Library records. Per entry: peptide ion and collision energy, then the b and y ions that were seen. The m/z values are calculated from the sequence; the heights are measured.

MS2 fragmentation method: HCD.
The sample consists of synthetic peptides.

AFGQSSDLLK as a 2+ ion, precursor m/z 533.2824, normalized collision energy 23
147.113 ... 6 (y1)
219.113 ... 42 (b2)
260.197 ... 3 (y2)
276.134 ... 6 (b3)
373.281 ... 2 (y3)
395.719 ... 2 (y7 2+)
404.193 ... 7 (b4)
424.230 ... 6 (y8 2+)
488.308 ... 2 (y4)
491.225 ... 2 (b5)
497.764 ... 24 (y9 2+)
575.340 ... 6 (y5)
662.372 ... 27 (y6)
693.284 ... 1 (b7)
790.430 ... 8 (y7)
806.368 ... 1 (b8)
847.452 ... 100 (y8)
919.452 ... 2 (b9)
994.520 ... 1 (y9)

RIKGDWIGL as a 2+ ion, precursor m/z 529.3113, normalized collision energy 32
132.102 ... 34 (y1)
189.123 ... 51 (y2)
270.192 ... 7 (b2)
285.672 ... 5 (b5 2+)
302.207 ... 10 (y3)
378.711 ... 52 (b6 2+)
398.287 ... 11 (b3)
435.253 ... 40 (b7 2+)
455.309 ... 7 (b4)
463.764 ... 8 (b8 2+)
570.336 ... 81 (b5)
756.415 ... 100 (b6)
869.499 ... 46 (b7)
926.521 ... 12 (b8)

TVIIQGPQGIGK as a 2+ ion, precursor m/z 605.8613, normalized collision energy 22
147.113 ... 2 (y1)
201.123 ... 75 (b2)
204.134 ... 34 (y2)
314.207 ... 80 (b3)
317.218 ... 3 (y3)
374.240 ... 10 (y4)
392.719 ... 12 (y8 2+)
427.292 ... 32 (b4)
449.261 ... 12 (y9 2+)
502.298 ... 1 (y5)
505.803 ... 73 (y10 2+)
555.350 ... 22 (b5)
599.351 ... 20 (y6)
612.372 ... 7 (b6)
656.373 ... 100 (y7)
709.424 ... 1 (b7)
784.431 ... 60 (y8)
837.483 ... 3 (b8)
894.504 ... 2 (b9)
897.515 ... 60 (y9)
1007.588 ... 16 (b10)
1010.599 ... 53 (y10)
1064.610 ... 1 (b11)

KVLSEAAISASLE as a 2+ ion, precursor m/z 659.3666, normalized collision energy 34
148.060 ... 100 (y1)
228.171 ... 5 (b2)
261.145 ... 88 (y2)
314.687 ... 2 (b6 2+)
341.255 ... 12 (b3)
348.177 ... 12 (y3)
350.205 ... 10 (b7 2+)
406.747 ... 9 (b8 2+)
419.214 ... 3 (y4)
428.287 ... 5 (b4)
450.263 ... 19 (b9 2+)
506.246 ... 5 (y5)
529.298 ... 8 (b11 2+)
557.329 ... 11 (b5)
619.330 ... 2 (y6)
628.366 ... 19 (b6)
699.404 ... 77 (b7)
812.488 ... 74 (b8)
899.520 ... 18 (b9)
970.557 ... 12 (b10)
1057.589 ... 23 (b11)
1090.563 ... 1 (y11)

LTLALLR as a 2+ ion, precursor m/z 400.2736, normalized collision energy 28
175.119 ... 6 (y1)
215.139 ... 26 (b2)
401.287 ... 20 (y3)
472.324 ... 52 (y4)
585.408 ... 100 (y5)
686.456 ... 45 (y6)

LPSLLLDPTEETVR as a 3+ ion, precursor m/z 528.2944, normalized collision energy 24
175.119 ... 15 (y1)
211.144 ... 14 (b2)
298.176 ... 7 (b3)
375.235 ... 10 (y3)
411.260 ... 6 (b4)
416.214 ... 56 (y7 2+)
504.278 ... 36 (y4)
524.344 ... 27 (b5)
633.320 ... 57 (y5)
637.428 ... 22 (b6)
734.368 ... 17 (y6)
752.455 ... 100 (b7)
831.421 ... 11 (y7)
950.556 ... 6 (b9)

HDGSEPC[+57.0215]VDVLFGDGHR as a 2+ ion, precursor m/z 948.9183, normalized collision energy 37
175.119 ... 41 (y1)
253.093 ... 90 (b2)
310.115 ... 13 (b3)
369.199 ... 100 (y3)
397.147 ... 18 (b4)
484.226 ... 5 (y4)
499.188 ... 3 (b9 2+)
526.189 ... 37 (b5)
541.248 ... 10 (y5)
688.316 ... 16 (y6)
783.273 ... 3 (b7)
801.400 ... 16 (y7)
900.469 ... 41 (y8)
997.368 ... 9 (b9)
1015.496 ... 17 (y9)
1114.564 ... 12 (y10)
1209.521 ... 5 (b11)
1274.595 ... 9 (y11)
1371.647 ... 64 (y12)
1500.690 ... 5 (y13)
1587.722 ... 5 (y14)
1759.770 ... 8 (y16)

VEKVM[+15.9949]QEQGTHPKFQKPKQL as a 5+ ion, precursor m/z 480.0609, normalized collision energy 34
132.102 ... 75 (y1)
229.118 ... 31 (b2)
243.158 ... 13 (y4 2+)
260.160 ... 38 (y2)
357.213 ... 42 (b3)
371.235 ... 10 (y6 2+)
388.255 ... 21 (y3)
456.282 ... 8 (b4)
470.273 ... 13 (y12 3+)
485.308 ... 100 (y4)
557.343 ... 64 (y9 2+)
613.403 ... 24 (y5)
625.872 ... 31 (y10 2+)
704.907 ... 35 (y12 2+)
768.936 ... 16 (y13 2+)
833.457 ... 13 (y14 2+)
888.530 ... 18 (y7)
1113.678 ... 28 (y9)

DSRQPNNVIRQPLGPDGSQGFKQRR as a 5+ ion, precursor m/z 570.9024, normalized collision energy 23
175.119 ... 5 (y1)
349.664 ... 5 (b6 2+)
406.686 ... 15 (b7 2+)
425.890 ... 32 (y11 3+)
436.897 ... 11 (b11 3+)
444.897 ... 19 (y12 3+)
456.220 ... 17 (b8 2+)
487.226 ... 8 (b4)
506.943 ... 4 (b13 3+)
532.291 ... 19 (y9 2+)
558.301 ... 5 (b15 3+)
589.805 ... 12 (y10 2+)
609.663 ... 9 (y16 3+)
638.331 ... 27 (y11 2+)
647.357 ... 100 (y17 3+)
654.842 ... 38 (b11 2+)
666.842 ... 85 (y12 2+)
680.380 ... 22 (y18 3+)
718.394 ... 24 (y19 3+)
759.910 ... 13 (b13 2+)
788.421 ... 15 (b14 2+)
812.365 ... 8 (b7)

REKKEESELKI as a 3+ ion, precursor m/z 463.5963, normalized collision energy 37
132.102 ... 72 (y1)
260.197 ... 47 (y2)
271.674 ... 16 (b4 2+)
286.151 ... 31 (b2)
336.195 ... 25 (b5 2+)
400.717 ... 23 (b6 2+)
414.246 ... 36 (b3)
444.233 ... 30 (b7 2+)
508.754 ... 100 (b8 2+)
542.341 ... 35 (b4)
565.296 ... 61 (b9 2+)
671.383 ... 19 (b5)
800.426 ... 42 (b6)
1016.501 ... 83 (b8)
1129.585 ... 18 (b9)